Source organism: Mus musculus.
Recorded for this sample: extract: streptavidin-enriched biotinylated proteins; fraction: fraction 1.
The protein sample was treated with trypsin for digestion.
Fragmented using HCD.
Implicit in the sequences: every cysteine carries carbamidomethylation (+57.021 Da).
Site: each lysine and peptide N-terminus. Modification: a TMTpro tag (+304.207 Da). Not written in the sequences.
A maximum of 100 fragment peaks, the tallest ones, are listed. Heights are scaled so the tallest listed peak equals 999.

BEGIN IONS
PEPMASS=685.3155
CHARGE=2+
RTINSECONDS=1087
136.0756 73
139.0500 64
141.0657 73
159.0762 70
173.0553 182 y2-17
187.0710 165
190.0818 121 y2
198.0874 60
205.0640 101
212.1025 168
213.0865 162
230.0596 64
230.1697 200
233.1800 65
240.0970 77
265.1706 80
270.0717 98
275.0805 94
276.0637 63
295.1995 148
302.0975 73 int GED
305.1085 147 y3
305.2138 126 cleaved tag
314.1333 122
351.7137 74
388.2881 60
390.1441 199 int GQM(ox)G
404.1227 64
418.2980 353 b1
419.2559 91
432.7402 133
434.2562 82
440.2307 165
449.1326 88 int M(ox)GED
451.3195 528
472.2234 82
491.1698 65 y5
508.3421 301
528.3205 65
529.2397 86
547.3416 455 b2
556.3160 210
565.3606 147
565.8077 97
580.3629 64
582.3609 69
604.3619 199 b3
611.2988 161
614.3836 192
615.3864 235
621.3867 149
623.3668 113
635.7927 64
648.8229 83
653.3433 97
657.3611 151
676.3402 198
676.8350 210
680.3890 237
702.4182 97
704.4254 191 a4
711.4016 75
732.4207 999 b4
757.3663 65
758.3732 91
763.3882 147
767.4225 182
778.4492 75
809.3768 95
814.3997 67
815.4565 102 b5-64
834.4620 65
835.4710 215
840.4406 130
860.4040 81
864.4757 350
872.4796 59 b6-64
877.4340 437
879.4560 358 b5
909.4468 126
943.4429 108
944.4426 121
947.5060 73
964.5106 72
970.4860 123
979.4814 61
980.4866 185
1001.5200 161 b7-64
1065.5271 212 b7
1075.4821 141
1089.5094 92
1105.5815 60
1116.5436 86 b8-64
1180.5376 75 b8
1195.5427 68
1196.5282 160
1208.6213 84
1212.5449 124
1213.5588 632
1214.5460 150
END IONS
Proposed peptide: LEGQM(ox)GEDGN [firm]
Modified residues: oxidation on M5
Explained intensity: 28%
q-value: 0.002
Measured neutral mass: 1368.616 Da
Cleavage: one end was not made by the enzyme